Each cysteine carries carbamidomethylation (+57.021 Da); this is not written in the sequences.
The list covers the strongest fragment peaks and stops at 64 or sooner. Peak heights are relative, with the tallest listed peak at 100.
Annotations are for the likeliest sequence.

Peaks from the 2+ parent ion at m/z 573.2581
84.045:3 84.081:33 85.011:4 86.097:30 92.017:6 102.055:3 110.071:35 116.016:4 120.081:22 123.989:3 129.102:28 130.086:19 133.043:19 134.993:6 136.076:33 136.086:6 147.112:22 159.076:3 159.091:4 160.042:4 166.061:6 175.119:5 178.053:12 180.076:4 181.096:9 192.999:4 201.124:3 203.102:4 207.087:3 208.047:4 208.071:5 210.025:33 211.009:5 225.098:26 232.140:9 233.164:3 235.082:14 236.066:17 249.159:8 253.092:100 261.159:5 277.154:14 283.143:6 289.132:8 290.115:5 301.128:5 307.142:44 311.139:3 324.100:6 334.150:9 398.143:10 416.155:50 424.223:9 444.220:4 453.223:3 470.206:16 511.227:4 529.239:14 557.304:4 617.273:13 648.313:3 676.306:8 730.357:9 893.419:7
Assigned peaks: 147.112 y1, 307.142 y2, 470.206 y3, 617.273 y4, 730.357 y5, 893.419 y6, 253.092 b2, 416.155 b3, 529.239 b4, 676.306 b5, 129.102 y1-H2O, 130.086 y1-NH3, 289.132 y2-H2O, 290.115 y2-NH3, 235.082 b2-H2O, 398.143 b3-H2O, 511.227 b4-H2O, 225.098 a2, 648.313 a5, 233.164 IF-CO internal, 249.159 YI-CO internal, 261.159 IF internal, 277.154 YI internal, 283.143 FY-CO internal, 301.128 HY internal, 311.139 FY internal, 324.100 YC internal, 424.223 YIF internal, 84.081 immonium K-NH3, 86.097 immonium L/I, 110.071 immonium H, 120.081 immonium F, 133.043 immonium C(cam), 136.076 immonium Y
Leading candidate: DHYIFYCK
Estimated confidence: high, 99%
Competing matches: none
Chemical formula: C54H72N12O14S
Intensity explained: 77%
Protein's organism: Homo sapiens
Order not shown by the fragments: D1-H2

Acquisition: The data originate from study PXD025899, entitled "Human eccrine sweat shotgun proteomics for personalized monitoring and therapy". Taxonomy: Homo sapiens. Recorded for this sample: material: eccrine sweat; clinical group: healthy. The digesting enzyme was trypsin. Instrument | Q Exactive Plus. The peak lists were processed by MaxQuant, which moves fragments of known charge to their 1+ m/z.